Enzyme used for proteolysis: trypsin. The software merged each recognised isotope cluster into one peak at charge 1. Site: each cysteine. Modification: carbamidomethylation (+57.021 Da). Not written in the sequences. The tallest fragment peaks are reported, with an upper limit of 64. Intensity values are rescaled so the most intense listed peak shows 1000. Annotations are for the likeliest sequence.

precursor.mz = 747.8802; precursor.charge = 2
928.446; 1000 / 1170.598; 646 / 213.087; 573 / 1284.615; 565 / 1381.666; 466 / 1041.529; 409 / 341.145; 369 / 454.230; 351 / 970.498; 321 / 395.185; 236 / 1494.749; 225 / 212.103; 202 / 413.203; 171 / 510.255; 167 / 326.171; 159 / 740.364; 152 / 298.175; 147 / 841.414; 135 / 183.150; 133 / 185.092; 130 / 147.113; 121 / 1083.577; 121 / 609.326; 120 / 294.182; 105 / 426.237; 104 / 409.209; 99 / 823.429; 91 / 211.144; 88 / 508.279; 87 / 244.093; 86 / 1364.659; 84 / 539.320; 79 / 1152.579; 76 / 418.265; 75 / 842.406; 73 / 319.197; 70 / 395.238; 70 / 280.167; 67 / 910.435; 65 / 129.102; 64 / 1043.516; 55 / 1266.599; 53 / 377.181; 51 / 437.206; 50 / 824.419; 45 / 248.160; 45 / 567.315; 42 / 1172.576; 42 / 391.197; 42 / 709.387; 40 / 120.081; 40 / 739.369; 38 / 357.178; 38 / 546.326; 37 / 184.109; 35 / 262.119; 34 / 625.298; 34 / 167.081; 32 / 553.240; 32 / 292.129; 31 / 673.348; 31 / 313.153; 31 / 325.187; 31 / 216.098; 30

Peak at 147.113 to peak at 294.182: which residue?
Peak-to-peak difference 147.069; matches phenylalanine (F), residue mass 147.068.

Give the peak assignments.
[(147.11, "y1"), (294.18, "y2"), (510.26, "y4"), (609.33, "y5"), (740.36, "y6"), (841.41, "y7"), (928.45, "y8"), (1041.53, "y9"), (1284.62, "y11"), (1381.67, "y12"), (211.14, "b2"), (325.19, "b3"), (454.23, "b4"), (567.32, "b5"), (129.10, "y1-H2O"), (910.44, "y8-H2O"), (1266.60, "y11-H2O"), (437.21, "b4-NH3"), (183.15, "a2"), (426.24, "a4"), (539.32, "a5"), (739.37, "p-NH3^2+"), (1494.75, "p"), (184.11, "int(PN-CO)"), (212.10, "int(PN)"), (216.10, "int(NE-CO)"), (244.09, "int(NE)"), (341.15, "int(PNE)"), (357.18, "int(NEI)"), (120.08, "imm F")]

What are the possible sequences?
{"LPNEISTMVDTFK": "99%"}

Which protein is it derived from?
Probable nucleoporin Nup58 isoform X1 (LOC113500020, A0A7E5W738, Trichoplusia ni), residues 254 to 266.